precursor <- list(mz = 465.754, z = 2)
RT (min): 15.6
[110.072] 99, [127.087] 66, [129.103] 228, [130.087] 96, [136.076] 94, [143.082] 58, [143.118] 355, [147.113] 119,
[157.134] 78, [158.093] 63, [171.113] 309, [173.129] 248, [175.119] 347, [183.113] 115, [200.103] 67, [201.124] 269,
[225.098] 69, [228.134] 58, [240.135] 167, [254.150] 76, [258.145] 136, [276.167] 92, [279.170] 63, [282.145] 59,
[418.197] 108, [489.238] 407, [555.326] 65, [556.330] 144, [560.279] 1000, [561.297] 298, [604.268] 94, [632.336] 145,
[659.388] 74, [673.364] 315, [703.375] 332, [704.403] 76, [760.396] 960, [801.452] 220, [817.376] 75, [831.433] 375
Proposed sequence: VASIAANER
Certainty: 99%
Lower-ranked matches: -
Modified residues: none | Elemental formula: C38H67N13O14 | Calculated monoisotopic mass: 929.4930 Da | Matched intensity: 64% | Bonds covered: 6 of 8 | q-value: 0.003 | Precursor neutral mass: 929.493 Da | Order taken from the database: A6-E8
Matched peaks:
143.082 internal AA
143.118 a(2)
158.093 y(1)-NH3
171.113 b(2)
173.129 internal SI-CO
175.119 y(1)
183.113 internal SI-H2O
201.124 internal SI
240.135 b(3)-H2O
258.145 b(3)
489.238 y(4)
560.279 y(5)
673.364 y(6)
760.396 y(7)
831.433 y(8)

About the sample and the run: Source organism: Moorella thermoacetica ATCC 39073. Conditions of this sample: strain: ATCC 39073. enzyme=trypsin. Data were collected with HCD fragmentation on Orbitrap Fusion Lumos.